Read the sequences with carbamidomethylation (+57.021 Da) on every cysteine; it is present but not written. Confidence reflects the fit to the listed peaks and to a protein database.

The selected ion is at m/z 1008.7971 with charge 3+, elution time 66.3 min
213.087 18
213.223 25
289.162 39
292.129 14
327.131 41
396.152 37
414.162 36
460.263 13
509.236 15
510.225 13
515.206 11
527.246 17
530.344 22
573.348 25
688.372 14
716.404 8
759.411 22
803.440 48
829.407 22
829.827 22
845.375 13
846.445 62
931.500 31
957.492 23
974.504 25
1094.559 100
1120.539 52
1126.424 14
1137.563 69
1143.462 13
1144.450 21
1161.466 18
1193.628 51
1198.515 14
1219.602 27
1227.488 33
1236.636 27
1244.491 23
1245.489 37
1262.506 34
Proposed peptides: {"QDGGGEHM(+15.99)FSVTPDNSLVYQSADLK(+43.01)GGR": "low"}
Measured neutral mass: 3023.369 Da
Peak identities: 213.087 = internal PD, 289.162 = y3, 292.129 = internal YQ, 327.131 = internal PDN, 414.162 = internal PDNS, 460.263 = y4, 527.246 = internal PDNSL, 573.348 = y5, 688.372 = y6, 759.411 = y7, 829.827 = b16-NH3++, 846.445 = y8, 974.504 = y9, 1120.539 = y10-NH3, 1137.563 = y10, 1143.462 = b11-H2O, 1161.466 = b11, 1198.515 = b12-CH4SO, 1219.602 = y11-NH3, 1236.636 = y11, 1244.491 = b12-H2O, 1245.489 = b12-NH3, 1262.506 = b12

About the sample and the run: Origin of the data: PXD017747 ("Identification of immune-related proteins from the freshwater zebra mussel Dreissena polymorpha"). Organism of origin: Dreissena polymorpha. The protein sample was treated with trypsin for digestion. MS/MS acquired on Q Exactive HF.